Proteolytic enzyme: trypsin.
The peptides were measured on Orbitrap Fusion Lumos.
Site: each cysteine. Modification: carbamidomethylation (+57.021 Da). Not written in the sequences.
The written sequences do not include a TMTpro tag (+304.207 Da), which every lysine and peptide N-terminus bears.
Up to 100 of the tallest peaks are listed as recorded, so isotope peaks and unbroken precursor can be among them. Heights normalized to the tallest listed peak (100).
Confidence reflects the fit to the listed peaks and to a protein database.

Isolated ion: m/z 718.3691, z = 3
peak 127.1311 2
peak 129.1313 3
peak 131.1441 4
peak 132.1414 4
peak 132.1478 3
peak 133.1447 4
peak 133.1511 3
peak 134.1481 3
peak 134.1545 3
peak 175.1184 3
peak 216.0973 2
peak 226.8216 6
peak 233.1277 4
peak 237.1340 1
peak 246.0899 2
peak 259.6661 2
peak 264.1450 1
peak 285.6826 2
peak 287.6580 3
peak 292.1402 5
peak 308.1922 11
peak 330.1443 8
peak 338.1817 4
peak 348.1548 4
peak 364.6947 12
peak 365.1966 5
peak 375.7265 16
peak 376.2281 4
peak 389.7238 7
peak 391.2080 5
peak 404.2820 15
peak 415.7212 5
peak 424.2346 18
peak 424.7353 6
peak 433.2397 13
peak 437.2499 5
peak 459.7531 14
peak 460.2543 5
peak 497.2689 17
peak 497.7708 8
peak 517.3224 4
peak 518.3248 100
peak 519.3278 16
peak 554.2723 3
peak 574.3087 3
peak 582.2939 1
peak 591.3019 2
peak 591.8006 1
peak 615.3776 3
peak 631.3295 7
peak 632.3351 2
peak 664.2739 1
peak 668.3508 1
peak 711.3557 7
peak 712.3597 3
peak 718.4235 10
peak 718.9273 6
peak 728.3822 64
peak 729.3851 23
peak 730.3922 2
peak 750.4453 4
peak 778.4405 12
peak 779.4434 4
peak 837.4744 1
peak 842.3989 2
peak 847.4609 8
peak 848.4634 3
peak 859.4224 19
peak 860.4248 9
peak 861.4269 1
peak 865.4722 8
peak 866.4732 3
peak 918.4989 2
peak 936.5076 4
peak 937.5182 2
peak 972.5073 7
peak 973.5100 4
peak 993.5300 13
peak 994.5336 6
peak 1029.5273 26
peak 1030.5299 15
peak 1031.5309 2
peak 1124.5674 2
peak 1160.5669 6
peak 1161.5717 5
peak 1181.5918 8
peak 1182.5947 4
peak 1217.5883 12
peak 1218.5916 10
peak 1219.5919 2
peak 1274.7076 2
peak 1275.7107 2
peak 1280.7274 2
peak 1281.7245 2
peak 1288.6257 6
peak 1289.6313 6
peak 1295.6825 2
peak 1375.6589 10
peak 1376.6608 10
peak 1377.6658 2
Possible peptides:
1. VNPYSAGMGLMPGHVYR (very high, 99%)
Modifications: only the fixed ones | Chemical formula: C90[13C]7H150N24[15N]2O25S2 | Mass error: -1.3 ppm | Precursor neutral mass: 2152.085 Da
Peak assignments: y1 (175.12), y2 (338.18), y3 (437.25), y4 (574.31), y4 2+ (287.66), y5 (631.33), y6 (728.38), y6 2+ (364.69), y7 (859.42), y8 (972.51), y9 (1029.53), y10 (1160.57), y11 (1217.59), y12 (1288.63), y13 (1375.66), b1 (404.28), b2 (518.32), b3 (615.38), b4 (778.44), b5 (865.47), b6 (936.51), b7 (993.53), b8 (1124.57), b9 (1181.59), y6-NH3 (711.36), y7-NH3 (842.40), b5-H2O (847.46), b6-H2O (918.50), a4 (750.45), a5 (837.47), int SAG (216.10), int HV (237.13), int GMG (246.09), int PGH (292.14), int PYS-H2O (330.14), int PYS (348.15), int PGHV (391.21), int PGHVY (554.27), reporter ion (127.13), reporter ion (129.13), reporter ion (131.14), reporter ion (132.14), reporter ion (132.15), reporter ion (133.14), reporter ion (133.15), reporter ion (134.15), reporter ion (134.15), y6 2+ M+1 (365.20), b2 M+1 (519.33), y5 M+1 (632.34), y6-NH3 M+1 (712.36), y6 M+1 (729.39), y6 M+2 (730.39), b4 M+1 (779.44), b5-H2O M+1 (848.46), y7 M+1 (860.42), y7 M+2 (861.43), b5 M+1 (866.47), b6 M+1 (937.52), y8 M+1 (973.51), b7 M+1 (994.53), y9 M+1 (1030.53), y9 M+2 (1031.53), y10 M+1 (1161.57), b9 M+1 (1182.59), y11 M+1 (1218.59), y11 M+2 (1219.59), y12 M+1 (1289.63), y13 M+1 (1376.66), y13 M+2 (1377.67)